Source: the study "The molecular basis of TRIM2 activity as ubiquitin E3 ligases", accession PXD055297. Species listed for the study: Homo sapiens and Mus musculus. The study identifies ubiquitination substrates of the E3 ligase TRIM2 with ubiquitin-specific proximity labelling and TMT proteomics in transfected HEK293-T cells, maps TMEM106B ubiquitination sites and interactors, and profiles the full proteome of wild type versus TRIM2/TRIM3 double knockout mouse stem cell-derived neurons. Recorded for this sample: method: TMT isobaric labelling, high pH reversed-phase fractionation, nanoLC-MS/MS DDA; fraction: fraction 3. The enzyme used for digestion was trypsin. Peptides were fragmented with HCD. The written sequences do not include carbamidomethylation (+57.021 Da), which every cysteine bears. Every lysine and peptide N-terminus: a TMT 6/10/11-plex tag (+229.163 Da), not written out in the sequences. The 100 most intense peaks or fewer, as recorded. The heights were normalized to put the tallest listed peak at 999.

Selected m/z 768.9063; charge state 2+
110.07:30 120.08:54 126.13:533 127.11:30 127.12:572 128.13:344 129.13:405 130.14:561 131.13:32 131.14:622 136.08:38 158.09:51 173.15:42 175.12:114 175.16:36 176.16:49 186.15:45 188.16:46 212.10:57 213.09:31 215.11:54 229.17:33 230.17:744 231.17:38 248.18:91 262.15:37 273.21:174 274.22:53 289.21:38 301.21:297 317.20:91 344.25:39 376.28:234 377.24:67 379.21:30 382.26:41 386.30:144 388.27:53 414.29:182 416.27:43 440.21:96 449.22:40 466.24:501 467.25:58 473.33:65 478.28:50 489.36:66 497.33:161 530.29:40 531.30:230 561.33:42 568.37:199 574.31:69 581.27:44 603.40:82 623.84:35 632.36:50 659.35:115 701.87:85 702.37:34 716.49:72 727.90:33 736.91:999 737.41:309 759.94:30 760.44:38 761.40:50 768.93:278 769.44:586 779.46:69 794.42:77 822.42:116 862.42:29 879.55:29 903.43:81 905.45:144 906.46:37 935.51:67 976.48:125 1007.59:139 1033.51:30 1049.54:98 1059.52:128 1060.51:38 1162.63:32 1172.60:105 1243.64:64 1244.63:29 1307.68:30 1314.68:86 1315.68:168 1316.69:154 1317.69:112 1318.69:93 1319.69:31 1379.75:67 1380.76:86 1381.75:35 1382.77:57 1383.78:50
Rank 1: ALM[+15.9949]APNLDSFGR
Match confidence: 99%
Elemental formula: C64[13C]4H110N17[15N]O20S | Monoisotopic mass: 1535.7969 Da | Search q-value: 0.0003 | Order not fixed by the main ion series: P5-L7, F10-G11
Peak assignments: immonium F (120.08); reporter (126.13); reporter (127.12); reporter (128.13); reporter (129.13); reporter (130.14); reporter (131.14); y1-NH3 (158.09); y1 (175.12); y2-NH3 (215.11); cleaved tag (230.17); cleaved tag M+1 (231.17); a1 (273.21); a1 M+1 (274.22); b1 (301.21); y3 (379.21); a2 (386.30); b2 (414.29); internal-PNLD (440.21); y4-NH3 (449.22); y4 (466.24); y4 M+1 (467.25); b3-CH4SO (497.33); b3 (561.33); b4-CH4SO (568.37); y5 (581.27); b4 (632.36); prec-CH4SO++ (736.91); prec-CH4SO++ M+1 (737.41); b6-CH4SO (779.46); y8 (905.45); y8 M+1 (906.46); y9 (976.48); y10-CH4SO (1059.52); y11-CH4SO (1172.60)